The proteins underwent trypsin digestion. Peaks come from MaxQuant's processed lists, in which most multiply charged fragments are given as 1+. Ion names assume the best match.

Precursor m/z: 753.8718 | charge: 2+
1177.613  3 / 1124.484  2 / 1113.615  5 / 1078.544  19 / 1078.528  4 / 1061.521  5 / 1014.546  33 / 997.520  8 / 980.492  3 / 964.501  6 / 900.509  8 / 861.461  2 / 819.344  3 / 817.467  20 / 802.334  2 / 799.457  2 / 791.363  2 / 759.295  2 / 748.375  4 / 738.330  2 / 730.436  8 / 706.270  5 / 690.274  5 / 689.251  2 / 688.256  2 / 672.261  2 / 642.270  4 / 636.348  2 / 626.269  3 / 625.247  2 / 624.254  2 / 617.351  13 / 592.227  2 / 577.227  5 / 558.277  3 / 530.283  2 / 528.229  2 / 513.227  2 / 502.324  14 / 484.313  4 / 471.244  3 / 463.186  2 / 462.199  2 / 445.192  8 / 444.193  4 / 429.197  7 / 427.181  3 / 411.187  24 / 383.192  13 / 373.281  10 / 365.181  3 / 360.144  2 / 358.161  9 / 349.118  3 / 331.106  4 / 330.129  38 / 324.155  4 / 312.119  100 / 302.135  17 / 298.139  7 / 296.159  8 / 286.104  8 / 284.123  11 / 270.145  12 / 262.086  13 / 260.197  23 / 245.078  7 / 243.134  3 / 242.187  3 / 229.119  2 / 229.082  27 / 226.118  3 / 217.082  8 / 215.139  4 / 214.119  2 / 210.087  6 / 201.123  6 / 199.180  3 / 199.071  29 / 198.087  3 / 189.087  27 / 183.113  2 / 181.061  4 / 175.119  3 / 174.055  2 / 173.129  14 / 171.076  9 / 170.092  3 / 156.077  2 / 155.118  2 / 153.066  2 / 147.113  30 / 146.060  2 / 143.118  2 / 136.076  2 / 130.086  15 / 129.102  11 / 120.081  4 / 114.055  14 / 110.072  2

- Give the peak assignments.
  b1	114.055
y1-H2O	129.102
y1-NH3	130.086
y1	147.113
int(TV-CO)	173.129
int(TV-H2O)	183.113
int(DT-CO)	189.087
int(DT-H2O)	199.071
int(TV)	201.123
int(VN)	214.119
int(EI-CO)	215.139
int(DT)	217.082
b2	229.082
int(LD)	229.119
y2-H2O	242.187
int(EI)	243.134
int(DE)	245.078
y2	260.197
int(NM(+15.99))	262.086
a3	302.135
b3-H2O	312.119
b3	330.129
int(NM(+15.99)S-H2O)	331.106
int(NM(+15.99)S)	349.118
int(LDE)	358.161
y3	373.281
b4-H2O	411.187
b4	429.197
int(SLDE)	445.192
int(TVNM(+15.99))	462.199
int(M(+15.99)SLD)	463.186
int(LDEI)	471.244
y4-H2O	484.313
y4	502.324
y5	617.351
b6-H2O	672.261
b6	690.274
y6	730.436
b7-H2O	759.295
y7-H2O	799.457
y7	817.467
y8-CH4SO	900.509
y8	964.501
y9-CH4SO	1014.546
y9-NH3	1061.521
y9	1078.544
y10-CH4SO	1113.615
y10	1177.613

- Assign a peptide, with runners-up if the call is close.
  (+42.01)-ADTVNM(+15.99)SLDEIIK
Confidence: 0.99
Close rivals: none

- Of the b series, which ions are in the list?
  b1, b2, b3, b4 and b6.